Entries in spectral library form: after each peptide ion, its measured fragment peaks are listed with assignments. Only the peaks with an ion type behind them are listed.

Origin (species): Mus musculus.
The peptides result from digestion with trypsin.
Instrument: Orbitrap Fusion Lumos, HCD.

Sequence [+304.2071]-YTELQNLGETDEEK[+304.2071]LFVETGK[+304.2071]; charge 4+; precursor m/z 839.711
[
m/z 101.0708, rel_int 0.07, ion Imm-Q;
m/z 102.0551, rel_int 0.03, ion Imm-E;
m/z 120.0806, rel_int 0.09, ion Imm-F;
m/z 187.0711, rel_int 0.04, ion int. GE;
m/z 200.1395, rel_int 0.05, ion int. NL-CO;
m/z 219.1489, rel_int 0.06, ion int. FV-CO;
m/z 226.1640, rel_int 0.03, ion y1^2;
m/z 228.1346, rel_int 0.06, ion int. NL;
m/z 229.1182, rel_int 0.08, ion int. VE;
m/z 242.1503, rel_int 0.08, ion int. LQ;
m/z 243.1089, rel_int 0.08, ion int. QN;
m/z 247.1449, rel_int 0.04, ion int. FV;
m/z 305.2145, rel_int 0.16, ion whole tag;
m/z 356.1937, rel_int 0.07, ion int. LQN;
m/z 451.3193, rel_int 0.27, ion y1;
m/z 468.2777, rel_int 0.12, ion b1;
m/z 508.3413, rel_int 0.50, ion y2;
m/z 544.3425, rel_int 0.04, ion int. EK[+304.2071]-H2O;
m/z 562.3540, rel_int 0.09, ion int. EK[+304.2071];
m/z 569.3256, rel_int 0.12, ion b2;
m/z 609.3891, rel_int 0.41, ion y3;
m/z 673.3882, rel_int 0.05, ion int. EEK[+304.2071]-H2O;
m/z 675.4368, rel_int 0.06, ion int. EK[+304.2071]L;
m/z 680.3602, rel_int 0.05, ion b3-H2O;
m/z 691.3979, rel_int 0.07, ion int. EEK[+304.2071];
m/z 698.3693, rel_int 1.00, ion b3;
m/z 720.4205, rel_int 0.15, ion y4-H2O;
m/z 738.4326, rel_int 0.45, ion y4;
m/z 765.4825, rel_int 0.08, ion y8^2;
m/z 783.4585, rel_int 0.05, ion a4;
m/z 793.4456, rel_int 0.06, ion b4-H2O;
m/z 806.4203, rel_int 0.08, ion int. DEEK[+304.2071];
m/z 811.4523, rel_int 0.57, ion b4;
m/z 819.4817, rel_int 0.05, ion y5-H2O;
m/z 837.5034, rel_int 0.23, ion y5;
m/z 894.5258, rel_int 0.06, ion y10^2;
m/z 911.5145, rel_int 0.06, ion a5;
m/z 939.5123, rel_int 0.44, ion b5;
m/z 952.0325, rel_int 0.06, ion y11^2;
m/z 984.5665, rel_int 0.12, ion y6;
m/z 1002.5590, rel_int 0.14, ion y12^2;
m/z 1036.5317, rel_int 0.05, ion b6-NH3;
m/z 1053.5581, rel_int 0.30, ion b6;
m/z 1095.6001, rel_int 0.17, ion y14^2;
m/z 1097.6567, rel_int 0.06, ion y7;
m/z 1130.0906, rel_int 0.08, ion b14^2;
m/z 1166.6371, rel_int 0.22, ion b7;
m/z 1186.6243, rel_int 0.06, ion b15^2;
m/z 1223.6691, rel_int 0.05, ion b8
]
Probability correct: 99%

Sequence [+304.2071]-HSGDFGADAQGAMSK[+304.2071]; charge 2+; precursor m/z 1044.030
[
m/z 110.0713, rel_int 0.08, ion Imm-H;
m/z 305.2148, rel_int 0.60, ion whole tag;
m/z 414.2784, rel_int 0.61, ion a1;
m/z 442.2733, rel_int 1.00, ion b1;
m/z 451.3214, rel_int 0.60, ion y1;
m/z 529.3055, rel_int 0.51, ion b2;
m/z 538.3516, rel_int 0.50, ion y2;
m/z 669.3941, rel_int 0.28, ion y3;
m/z 701.3521, rel_int 0.88, ion b4;
m/z 740.4331, rel_int 0.28, ion y4;
m/z 797.4521, rel_int 0.52, ion y5;
m/z 905.4442, rel_int 0.30, ion b6;
m/z 996.5486, rel_int 0.37, ion y7;
m/z 1091.5135, rel_int 0.60, ion b8
]
Probability correct: 99%

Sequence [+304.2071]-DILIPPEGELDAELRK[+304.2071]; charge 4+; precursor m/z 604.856
[
m/z 102.0548, rel_int 0.02, ion Imm-E;
m/z 167.1181, rel_int 0.01, ion int. PP-CO;
m/z 195.1128, rel_int 0.02, ion int. PP;
m/z 199.1077, rel_int 0.06, ion int. PE-CO;
m/z 227.1029, rel_int 0.06, ion int. PE;
m/z 284.1243, rel_int 0.02, ion int. PEG;
m/z 305.2147, rel_int 0.04, ion whole tag;
m/z 324.1551, rel_int 0.03, ion int. PPE;
m/z 360.7567, rel_int 0.13, ion y3^2;
m/z 413.1667, rel_int 0.02, ion int. PEGE;
m/z 420.2416, rel_int 0.25, ion b1;
m/z 425.2766, rel_int 0.02, ion y4^2;
m/z 451.3206, rel_int 0.08, ion y1;
m/z 460.7966, rel_int 0.18, ion y5^2;
m/z 505.3313, rel_int 0.06, ion a2;
m/z 510.2200, rel_int 0.03, ion int. PPEGE;
m/z 518.3118, rel_int 0.02, ion y6^2;
m/z 520.9572, rel_int 0.21, ion y11^3;
m/z 526.2537, rel_int 0.01, ion int. PEGEL;
m/z 533.3264, rel_int 0.43, ion b2;
m/z 553.3083, rel_int 0.56, ion y12^3;
m/z 574.8529, rel_int 0.07, ion y7^2;
m/z 590.3958, rel_int 0.01, ion y2-NH3;
m/z 618.4155, rel_int 0.08, ion a3;
m/z 639.3733, rel_int 0.01, ion y8^2;
m/z 641.2781, rel_int 0.02, ion int. PEGELD;
m/z 646.4107, rel_int 1.00, ion b3;
m/z 667.8847, rel_int 0.33, ion y9^2;
m/z 703.4799, rel_int 0.02, ion y3-NH3;
m/z 720.5102, rel_int 0.02, ion y3;
m/z 723.4016, rel_int 0.03, ion y10-H2O^2;
m/z 731.4987, rel_int 0.07, ion a4;
m/z 732.4062, rel_int 0.24, ion y10^2;
m/z 759.4949, rel_int 0.50, ion b4;
m/z 772.4248, rel_int 0.02, ion y11-NH3^2;
m/z 780.9326, rel_int 0.62, ion y11^2;
m/z 820.4501, rel_int 0.02, ion y12-H2O^2;
m/z 820.9495, rel_int 0.03, ion y12-NH3^2;
m/z 829.4586, rel_int 0.35, ion y12^2;
m/z 920.5894, rel_int 0.03, ion y5;
m/z 1035.6160, rel_int 0.02, ion y6;
m/z 1334.7534, rel_int 0.01, ion y9
]
Probability correct: 99%